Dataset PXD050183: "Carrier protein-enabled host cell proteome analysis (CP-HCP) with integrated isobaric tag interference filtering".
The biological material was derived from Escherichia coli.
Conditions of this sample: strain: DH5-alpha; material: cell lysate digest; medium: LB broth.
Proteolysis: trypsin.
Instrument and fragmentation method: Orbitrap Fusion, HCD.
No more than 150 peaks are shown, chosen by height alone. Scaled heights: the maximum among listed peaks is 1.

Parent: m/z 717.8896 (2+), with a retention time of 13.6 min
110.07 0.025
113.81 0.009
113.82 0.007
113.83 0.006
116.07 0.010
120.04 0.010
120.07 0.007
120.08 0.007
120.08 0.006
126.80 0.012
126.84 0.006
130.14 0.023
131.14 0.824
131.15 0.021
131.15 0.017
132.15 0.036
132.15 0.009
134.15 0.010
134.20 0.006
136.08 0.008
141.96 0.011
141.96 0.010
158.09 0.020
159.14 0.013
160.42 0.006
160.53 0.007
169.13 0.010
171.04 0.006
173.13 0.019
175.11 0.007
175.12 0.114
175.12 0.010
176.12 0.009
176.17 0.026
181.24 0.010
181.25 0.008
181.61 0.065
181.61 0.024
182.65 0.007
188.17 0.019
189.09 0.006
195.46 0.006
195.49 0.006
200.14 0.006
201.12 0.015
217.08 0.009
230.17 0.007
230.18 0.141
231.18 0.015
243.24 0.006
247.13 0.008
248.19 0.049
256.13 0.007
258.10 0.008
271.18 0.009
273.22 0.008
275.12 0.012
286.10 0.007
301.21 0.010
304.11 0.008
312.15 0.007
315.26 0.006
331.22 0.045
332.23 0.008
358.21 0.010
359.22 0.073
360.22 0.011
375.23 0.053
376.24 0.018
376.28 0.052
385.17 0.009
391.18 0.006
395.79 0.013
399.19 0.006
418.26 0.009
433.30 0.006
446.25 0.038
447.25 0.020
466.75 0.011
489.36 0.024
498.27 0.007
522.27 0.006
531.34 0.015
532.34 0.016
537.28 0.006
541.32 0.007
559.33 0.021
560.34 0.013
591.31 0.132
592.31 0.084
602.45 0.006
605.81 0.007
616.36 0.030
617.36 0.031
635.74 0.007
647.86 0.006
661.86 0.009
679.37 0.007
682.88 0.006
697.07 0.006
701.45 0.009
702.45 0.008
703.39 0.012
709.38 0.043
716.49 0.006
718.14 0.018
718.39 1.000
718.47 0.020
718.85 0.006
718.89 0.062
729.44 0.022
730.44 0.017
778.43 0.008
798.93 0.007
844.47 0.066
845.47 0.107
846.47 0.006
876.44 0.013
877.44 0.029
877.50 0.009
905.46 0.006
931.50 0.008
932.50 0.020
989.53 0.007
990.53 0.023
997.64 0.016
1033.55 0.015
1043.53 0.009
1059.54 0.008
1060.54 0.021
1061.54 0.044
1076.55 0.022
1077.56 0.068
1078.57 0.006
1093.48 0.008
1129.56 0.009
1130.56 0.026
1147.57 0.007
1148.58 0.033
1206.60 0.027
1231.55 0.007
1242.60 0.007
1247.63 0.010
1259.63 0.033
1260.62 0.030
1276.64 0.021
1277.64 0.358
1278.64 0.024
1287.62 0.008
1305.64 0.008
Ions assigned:
- 175.12: y1
- 375.23: y3
- 591.31: y5
- 876.44: y8
- 989.53: y9
- 1076.55: y10
- 359.22: b1
- 446.25: b2
- 559.33: b3
- 616.36: b4
- 729.44: b5
- 844.47: b6
- 931.50: b7
- 1060.54: b8
- 1147.57: b9
- 158.09: y1-NH3
- 271.18: y2-NH3
- 358.21: y3-NH3
- 1059.54: y10-NH3
- 541.32: b3-H2O
- 1129.56: b9-H2O
- 331.22: a1
- 418.26: a2
- 531.34: a3
- 701.45: a5
- 709.38: precursor-NH3++
- 286.10: int. SES-H2O
- 304.11: int. SES
- 130.14: reporter ion
- 131.14: reporter ion
- 131.15: reporter ion
- 131.15: reporter ion
- 132.15: reporter ion 13C
- 176.12: y1 13C
- 332.23: a1 13C
- 360.22: b1 13C
- 376.24: y3 13C
- 447.25: b2 13C
- 560.34: b3 13C
- 592.31: y5 13C
- 702.45: a5 13C
- 730.44: b5 13C
Interpretation: (+229.16)-ESLGLDSESIR, probability 0.99
Mass error: +5.7 ppm
Share of listed intensity explained: 39%
Backbone bonds with an ion: 10 of 10
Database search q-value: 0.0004
Protein: Dipeptidyl carboxypeptidase (dcp, P24171)
Location: 124-134
Taxon: Escherichia coli
Residues whose order the peaks leave open: none